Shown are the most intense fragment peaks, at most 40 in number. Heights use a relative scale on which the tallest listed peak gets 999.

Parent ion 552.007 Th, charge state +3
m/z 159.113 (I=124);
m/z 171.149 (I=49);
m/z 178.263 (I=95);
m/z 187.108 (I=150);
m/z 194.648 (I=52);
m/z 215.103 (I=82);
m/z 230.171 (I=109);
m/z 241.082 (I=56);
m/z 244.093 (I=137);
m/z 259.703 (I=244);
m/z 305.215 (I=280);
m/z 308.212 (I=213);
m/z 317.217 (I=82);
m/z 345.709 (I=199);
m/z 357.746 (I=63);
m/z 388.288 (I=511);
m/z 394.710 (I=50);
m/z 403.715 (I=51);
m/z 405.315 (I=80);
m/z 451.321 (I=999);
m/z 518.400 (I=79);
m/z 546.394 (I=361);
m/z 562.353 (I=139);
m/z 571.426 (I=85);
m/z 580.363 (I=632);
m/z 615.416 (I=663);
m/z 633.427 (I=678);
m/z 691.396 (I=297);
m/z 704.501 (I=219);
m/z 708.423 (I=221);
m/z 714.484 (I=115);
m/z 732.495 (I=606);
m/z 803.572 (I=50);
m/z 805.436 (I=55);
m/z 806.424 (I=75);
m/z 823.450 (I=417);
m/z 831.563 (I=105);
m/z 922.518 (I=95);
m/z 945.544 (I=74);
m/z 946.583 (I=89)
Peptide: K(tmtpro)LSVVDQEK(tmtpro)
P(correct): 95%
PTMs: a TMTpro tag on K1 and a TMTpro tag on K9; Share of listed intensity explained: 85%; Organism: Mus musculus
Explained peaks: 159.113 [internal SV-CO]; 187.108 [internal SV]; 215.103 [internal VD]; 244.093 [internal DQ]; 305.215 [cleaved tag]; 308.212 [b3-H2O^2]; 317.217 [b3^2]; 345.709 [y3-H2O^2]; 357.746 [b4-H2O^2]; 403.715 [y4-NH3^2]; 405.315 [a1]; 451.321 [y1]; 518.400 [a2]; 546.394 [b2]; 562.353 [y2-H2O]; 580.363 [y2]; 615.416 [b3-H2O]; 633.427 [b3]; 691.396 [y3-NH3]; 704.501 [a4]; 708.423 [y3]; 714.484 [b4-H2O]; 732.495 [b4]; 803.572 [a5]; 805.436 [y4-H2O]; 806.424 [y4-NH3]; 823.450 [y4]; 831.563 [b5]; 922.518 [y5]; 946.583 [b6]

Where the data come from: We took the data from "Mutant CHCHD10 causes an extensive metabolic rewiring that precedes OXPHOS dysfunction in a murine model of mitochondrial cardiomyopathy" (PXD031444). Species of origin: Mus musculus. Recorded for this sample: material: heart. Digestion of the proteins employed trypsin. The fragmentation method was HCD, and the measurements were made on Orbitrap Fusion Lumos.